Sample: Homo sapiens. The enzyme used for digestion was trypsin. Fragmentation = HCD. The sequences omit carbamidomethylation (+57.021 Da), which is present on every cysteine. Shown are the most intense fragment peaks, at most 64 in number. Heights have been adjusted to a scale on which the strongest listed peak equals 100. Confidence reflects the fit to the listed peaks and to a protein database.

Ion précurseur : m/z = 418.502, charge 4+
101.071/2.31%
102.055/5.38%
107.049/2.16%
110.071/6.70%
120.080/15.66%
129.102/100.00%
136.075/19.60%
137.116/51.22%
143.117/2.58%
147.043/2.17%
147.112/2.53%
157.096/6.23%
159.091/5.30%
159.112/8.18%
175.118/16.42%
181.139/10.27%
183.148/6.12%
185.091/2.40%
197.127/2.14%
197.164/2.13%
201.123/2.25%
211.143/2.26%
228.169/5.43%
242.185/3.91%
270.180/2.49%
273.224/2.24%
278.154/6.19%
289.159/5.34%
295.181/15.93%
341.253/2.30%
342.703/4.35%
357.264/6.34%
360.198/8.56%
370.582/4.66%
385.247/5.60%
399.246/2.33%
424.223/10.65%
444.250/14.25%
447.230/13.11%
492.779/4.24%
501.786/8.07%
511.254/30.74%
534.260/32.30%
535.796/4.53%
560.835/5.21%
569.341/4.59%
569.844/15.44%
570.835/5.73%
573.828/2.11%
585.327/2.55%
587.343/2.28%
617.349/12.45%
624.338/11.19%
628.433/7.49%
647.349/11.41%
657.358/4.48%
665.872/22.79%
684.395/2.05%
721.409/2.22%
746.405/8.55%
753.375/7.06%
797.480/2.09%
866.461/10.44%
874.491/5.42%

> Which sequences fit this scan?
* VKLPSGSKKVISSANR - 99%

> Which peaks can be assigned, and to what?
175.118 = y1; 211.143 = b2-NH3; 228.169 = b2; 289.159 = y2; 341.253 = b3; 360.198 = y3; 399.246 = b8++; 444.250 = y13+++; 447.230 = y4; 534.260 = y5; 573.828 = y11++; 617.349 = y12++; 647.349 = y6; 657.358 = y13-NH3++; 665.872 = y13++; 746.405 = y7; 797.480 = b8; 874.491 = y8

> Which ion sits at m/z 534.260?
mz=534.260; ion=y5; description=the last 5 residues (SSANR), charge 1+